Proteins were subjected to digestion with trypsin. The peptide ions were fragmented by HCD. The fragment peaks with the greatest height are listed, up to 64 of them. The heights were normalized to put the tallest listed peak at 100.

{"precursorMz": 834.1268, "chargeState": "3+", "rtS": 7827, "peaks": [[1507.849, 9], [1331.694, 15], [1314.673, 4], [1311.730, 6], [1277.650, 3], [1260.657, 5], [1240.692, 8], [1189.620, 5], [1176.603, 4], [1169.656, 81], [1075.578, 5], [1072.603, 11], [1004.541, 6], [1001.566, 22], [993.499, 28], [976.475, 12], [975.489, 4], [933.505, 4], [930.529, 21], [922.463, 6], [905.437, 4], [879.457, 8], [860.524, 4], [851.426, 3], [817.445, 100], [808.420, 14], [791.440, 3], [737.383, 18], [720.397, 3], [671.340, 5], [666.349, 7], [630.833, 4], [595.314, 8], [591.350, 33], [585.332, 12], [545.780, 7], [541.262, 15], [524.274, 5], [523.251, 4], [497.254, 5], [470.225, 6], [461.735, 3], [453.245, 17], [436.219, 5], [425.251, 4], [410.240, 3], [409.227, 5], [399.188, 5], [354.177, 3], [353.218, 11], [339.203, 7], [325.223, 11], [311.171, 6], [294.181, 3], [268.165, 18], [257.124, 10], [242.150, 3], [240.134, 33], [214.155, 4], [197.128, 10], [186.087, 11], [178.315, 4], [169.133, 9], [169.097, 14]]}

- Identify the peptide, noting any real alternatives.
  {"ANAPVPTEAAAPVAAPAALPEPSLFK": "90%"}

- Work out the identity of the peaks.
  {"y2": 294.181, "y5": 591.350, "y6": 720.397, "y7": 817.445, "y7++": 409.227, "y8": 930.529, "y9": 1001.566, "y10": 1072.603, "y11": 1169.656, "y11++": 585.332, "y12": 1240.692, "y13": 1311.730, "y15": 1507.849, "b2": 186.087, "b3": 257.124, "b4": 354.177, "b5": 453.245, "b9": 851.426, "b10": 922.463, "b11": 993.499, "b13": 1189.620, "b14": 1260.657, "b15": 1331.694, "b5-NH3": 436.219, "b10-NH3": 905.437, "b11-H2O": 975.489, "b11-NH3": 976.475, "b15-NH3": 1314.673, "a5": 425.251, "int(AP)": 169.097, "int(PV-CO)": 169.133, "int(PV)": 197.128, "int(AAP)": 240.134, "int(VAA)": 242.150, "int(APV)": 268.165, "int(AAAP)": 311.171, "int(AAPV)": 339.203, "int(PAAL)": 353.218, "int(PTEA)": 399.188, "int(PTEAA)": 470.225, "int(PVPTE)": 524.274, "int(PTEAAA)": 541.262, "int(PEPSLF)": 671.340}

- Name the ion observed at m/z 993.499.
  Ion: b11. m/z: 993.499. Corresponds to the first 11 residues (ANAPVPTEAAA), charge 1+.